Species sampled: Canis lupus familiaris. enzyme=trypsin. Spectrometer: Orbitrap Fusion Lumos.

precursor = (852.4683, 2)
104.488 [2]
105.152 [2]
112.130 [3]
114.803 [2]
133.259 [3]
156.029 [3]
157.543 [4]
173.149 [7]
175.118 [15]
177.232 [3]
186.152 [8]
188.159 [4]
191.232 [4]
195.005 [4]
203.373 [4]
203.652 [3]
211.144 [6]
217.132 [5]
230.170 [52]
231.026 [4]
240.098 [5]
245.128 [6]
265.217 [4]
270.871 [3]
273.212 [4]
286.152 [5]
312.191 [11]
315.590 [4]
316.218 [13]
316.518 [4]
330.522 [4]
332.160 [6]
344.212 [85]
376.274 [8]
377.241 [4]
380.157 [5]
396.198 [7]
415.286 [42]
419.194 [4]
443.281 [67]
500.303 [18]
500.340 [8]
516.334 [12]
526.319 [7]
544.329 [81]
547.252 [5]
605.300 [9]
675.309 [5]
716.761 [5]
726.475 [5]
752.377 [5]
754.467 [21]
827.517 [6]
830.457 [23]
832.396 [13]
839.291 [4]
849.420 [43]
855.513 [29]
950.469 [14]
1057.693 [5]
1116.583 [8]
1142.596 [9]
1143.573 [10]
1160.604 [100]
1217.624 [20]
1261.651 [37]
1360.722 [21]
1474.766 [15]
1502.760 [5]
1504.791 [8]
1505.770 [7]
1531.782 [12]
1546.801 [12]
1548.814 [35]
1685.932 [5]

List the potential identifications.
[+229.1629]-NVTPLTPFSSQQR
Match confidence: very high, 99%
Alternative assignments: nothing close

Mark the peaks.
y10 1160.604; b1 344.212; b3 544.329; b2 443.281; cleaved tag 230.170; y7 849.420; a2 415.286; y11 1261.651; b6 855.513; y12 1360.722; b5 754.467; y1 175.118; y8 950.469; a1 316.218; y7-NH3 832.396; a3 516.334; internal-TPL 312.191; y10-NH3 1143.573; y5 605.300; y10-H2O 1142.596; b3-H2O 526.319; internal-PF 245.128; internal-PFS 332.160; internal-PL 211.144; a6 827.517; y2-NH3 286.152; internal-PF-CO 217.132; internal-PFSSQQ 675.309; internal-PFSSQ 547.252; a5 726.475; internal-PFSS 419.194

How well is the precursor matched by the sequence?
m/z (calc) = 852.4675; error = +0.9 ppm.

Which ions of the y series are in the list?
y1, y5, y7, y8, y10, y11 and y12.